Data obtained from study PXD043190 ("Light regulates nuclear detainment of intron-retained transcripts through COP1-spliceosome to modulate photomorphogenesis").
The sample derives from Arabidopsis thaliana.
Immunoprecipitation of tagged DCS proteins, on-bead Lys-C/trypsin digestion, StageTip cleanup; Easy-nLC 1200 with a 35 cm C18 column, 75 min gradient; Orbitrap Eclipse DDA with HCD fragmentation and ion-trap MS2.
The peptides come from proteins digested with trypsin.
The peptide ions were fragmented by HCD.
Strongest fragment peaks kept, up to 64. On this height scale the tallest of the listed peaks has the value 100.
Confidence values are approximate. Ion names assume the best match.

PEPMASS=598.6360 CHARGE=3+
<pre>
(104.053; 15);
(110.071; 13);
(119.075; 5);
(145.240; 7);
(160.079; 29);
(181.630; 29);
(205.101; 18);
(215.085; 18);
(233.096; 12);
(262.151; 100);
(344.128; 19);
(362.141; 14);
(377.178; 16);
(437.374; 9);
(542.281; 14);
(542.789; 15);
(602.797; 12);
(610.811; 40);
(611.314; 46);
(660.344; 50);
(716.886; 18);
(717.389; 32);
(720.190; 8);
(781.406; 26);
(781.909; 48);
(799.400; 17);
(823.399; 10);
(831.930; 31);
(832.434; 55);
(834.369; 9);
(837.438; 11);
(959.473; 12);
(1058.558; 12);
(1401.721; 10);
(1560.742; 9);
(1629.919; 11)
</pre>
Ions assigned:
ion	m/z
y2	262.151
y14^2 iso1	832.434
y11^2	660.344
y13^2 iso1	781.909
y10^2 iso1	611.314
y10^2	610.811
y14^2	831.930
y13^2	781.406
b3-18	344.128
y12^2	716.886
b2-18	215.085
a2	205.101
y7	799.400
y3	377.178
imm. M	104.053
y9^2	542.281
b3	362.141
imm. H	110.071
b2	233.096
Suggested sequence: MTEIVHQRPPIDDSR
Confidence: 0.99
Modifications: none
Chemical formula: C75H124N24O25S
Theoretical neutral mass: 1792.8890 Da
Share of listed intensity explained: 71%
Backbone bonds with an ion: 9 of 14
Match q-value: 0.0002
Measured neutral mass: 1792.886 Da